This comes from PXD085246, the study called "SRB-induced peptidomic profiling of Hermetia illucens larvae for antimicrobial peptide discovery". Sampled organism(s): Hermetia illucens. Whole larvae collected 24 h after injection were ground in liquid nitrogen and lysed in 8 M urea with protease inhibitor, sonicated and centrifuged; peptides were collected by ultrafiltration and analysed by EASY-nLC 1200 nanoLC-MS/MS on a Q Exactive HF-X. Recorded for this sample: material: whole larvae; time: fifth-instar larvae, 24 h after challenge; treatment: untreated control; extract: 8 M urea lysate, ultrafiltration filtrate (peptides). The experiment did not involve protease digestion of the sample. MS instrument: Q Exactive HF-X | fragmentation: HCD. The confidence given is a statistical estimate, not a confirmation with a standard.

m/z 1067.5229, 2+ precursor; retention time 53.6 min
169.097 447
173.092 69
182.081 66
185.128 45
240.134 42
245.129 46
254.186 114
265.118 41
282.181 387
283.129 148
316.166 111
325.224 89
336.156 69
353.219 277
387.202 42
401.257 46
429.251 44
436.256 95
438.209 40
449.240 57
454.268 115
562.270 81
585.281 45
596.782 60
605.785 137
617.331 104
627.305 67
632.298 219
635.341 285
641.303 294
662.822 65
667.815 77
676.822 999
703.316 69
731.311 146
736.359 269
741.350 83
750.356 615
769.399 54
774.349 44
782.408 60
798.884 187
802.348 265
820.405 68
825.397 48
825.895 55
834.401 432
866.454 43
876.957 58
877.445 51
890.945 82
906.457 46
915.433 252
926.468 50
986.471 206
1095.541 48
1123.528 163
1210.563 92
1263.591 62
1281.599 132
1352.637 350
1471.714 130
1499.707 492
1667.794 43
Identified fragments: 676.822 -> b14++, 750.356 -> b15++, 1499.707 -> b15, 169.097 -> PA internal, 834.401 -> b17++, 282.181 -> PAI internal, 1352.637 -> b14, 641.303 -> b13++, 635.341 -> y6, 353.219 -> PAIA internal, 802.348 -> b8, 915.433 -> b9, 632.298 -> b13-H2O++, 986.471 -> b10, 798.884 -> b16++, 1123.528 -> b11, 283.129 -> y2, 731.311 -> b7, 605.785 -> b12++, 1281.599 -> b13, 1471.714 -> a15, 454.268 -> PAIAT internal, 316.166 -> AFP internal, 617.331 -> y6-H2O, 1210.563 -> b12, 741.350 -> b15-H2O++, 890.945 -> b18++, 562.270 -> b11++, 667.815 -> b14-H2O++, 173.092 -> AT internal, 703.316 -> a7, 336.156 -> y3-H2O, 182.081 -> y1, 1263.591 -> b13-H2O, 782.408 -> y7, 596.782 -> b12-H2O++, 449.240 -> y4-H2O, 825.895 -> b17-NH3++, 926.468 -> b19++, 825.397 -> b17-H2O++, 1095.541 -> a11, 245.129 -> FP internal, 185.128 -> AI internal, 429.251 -> FPAI internal, 774.349 -> a8, 1667.794 -> b17, 387.202 -> AAFP internal, 265.118 -> y2-H2O
Best candidate: ASSYNAHAIAHSAAFPAIATY
Match probability: 99%
Calculated mass: 2133.0280 Da; Matched intensity: 87%; Bond coverage: 14 of 20; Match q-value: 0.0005